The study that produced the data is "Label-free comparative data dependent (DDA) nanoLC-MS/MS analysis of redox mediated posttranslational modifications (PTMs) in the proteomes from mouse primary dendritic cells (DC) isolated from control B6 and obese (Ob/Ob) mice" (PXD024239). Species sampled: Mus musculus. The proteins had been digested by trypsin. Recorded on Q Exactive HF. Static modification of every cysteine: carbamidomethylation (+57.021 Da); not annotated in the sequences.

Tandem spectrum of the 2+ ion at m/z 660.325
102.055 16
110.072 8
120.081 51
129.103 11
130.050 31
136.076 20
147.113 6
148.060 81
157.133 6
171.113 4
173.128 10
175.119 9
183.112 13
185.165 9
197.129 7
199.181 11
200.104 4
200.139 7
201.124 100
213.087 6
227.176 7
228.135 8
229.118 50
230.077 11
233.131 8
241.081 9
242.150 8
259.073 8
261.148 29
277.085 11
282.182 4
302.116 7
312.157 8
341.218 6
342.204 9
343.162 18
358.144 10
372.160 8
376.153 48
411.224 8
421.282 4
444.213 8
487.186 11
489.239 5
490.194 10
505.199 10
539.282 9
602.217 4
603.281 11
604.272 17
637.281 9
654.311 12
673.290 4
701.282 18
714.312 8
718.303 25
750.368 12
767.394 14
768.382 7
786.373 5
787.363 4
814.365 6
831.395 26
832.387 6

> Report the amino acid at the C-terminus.
Glutamate (E)

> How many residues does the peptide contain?
Residue count: 11.

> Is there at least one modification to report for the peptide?
Yep: oxidation on M3.

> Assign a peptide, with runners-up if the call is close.
- VEM[Oxidation]LDNLLDIE, near certain

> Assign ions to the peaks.
Imm-E 102.055 | y1-H2O+ 130.050 | y1+ 148.060 | int. LL-CO 199.181 | int. NL-CO 200.139 | a2+ 201.124 | int. LL 227.176 | int. NL 228.135 | b2+ 229.118 | int. DN 230.077 | int. EM[Oxidation]-H2O 259.073 | y2+ 261.148 | int. EM[Oxidation] 277.085 | b3-CH4SO+ 312.157 | int. NLL 341.218 | int. LLD 342.204 | int. LDN 343.162 | b3-H2O+ 358.144 | b3+ 376.153 | b4+ 489.239 | int. M[Oxidation]LDN 490.194 | int. EM[Oxidation]LD 505.199 | b5+ 604.272 | b6-CH4SO+ 654.311 | b6-NH3+ 701.282 | b6+ 718.303 | b7-CH4SO+ 767.394 | b7-NH3+ 814.365 | b7+ 831.395

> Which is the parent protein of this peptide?
Poly [ADP-ribose] polymerase 1 (Parp1, P11103), residues 761 to 771.

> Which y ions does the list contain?
y1 and y2.

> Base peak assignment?
m/z 201.124 corresponds to a2+, i.e. the first 2 residues (VE), charge 1+, minus CO.